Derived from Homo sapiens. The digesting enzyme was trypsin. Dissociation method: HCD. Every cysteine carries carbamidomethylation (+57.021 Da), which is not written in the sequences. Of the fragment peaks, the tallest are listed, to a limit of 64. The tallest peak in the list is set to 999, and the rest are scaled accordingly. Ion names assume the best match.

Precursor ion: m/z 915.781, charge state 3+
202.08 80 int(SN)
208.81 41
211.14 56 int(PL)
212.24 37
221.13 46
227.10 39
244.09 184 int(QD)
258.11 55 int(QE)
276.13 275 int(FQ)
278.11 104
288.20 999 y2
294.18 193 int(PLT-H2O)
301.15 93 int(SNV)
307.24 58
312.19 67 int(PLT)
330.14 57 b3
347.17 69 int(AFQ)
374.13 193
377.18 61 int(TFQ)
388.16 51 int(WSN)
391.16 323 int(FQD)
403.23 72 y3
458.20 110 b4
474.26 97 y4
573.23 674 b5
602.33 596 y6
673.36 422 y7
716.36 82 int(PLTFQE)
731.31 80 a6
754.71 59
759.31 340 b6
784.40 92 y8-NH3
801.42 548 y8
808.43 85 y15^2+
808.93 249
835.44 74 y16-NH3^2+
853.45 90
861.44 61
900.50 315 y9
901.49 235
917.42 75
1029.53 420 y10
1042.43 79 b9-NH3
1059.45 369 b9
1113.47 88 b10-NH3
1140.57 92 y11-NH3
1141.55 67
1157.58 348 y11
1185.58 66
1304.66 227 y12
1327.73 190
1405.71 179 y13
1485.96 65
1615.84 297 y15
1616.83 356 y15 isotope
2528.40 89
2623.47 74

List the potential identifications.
{"[-17.0265]-QAFQDWSNVAPLTFQEVQAGAADIR": "99%"}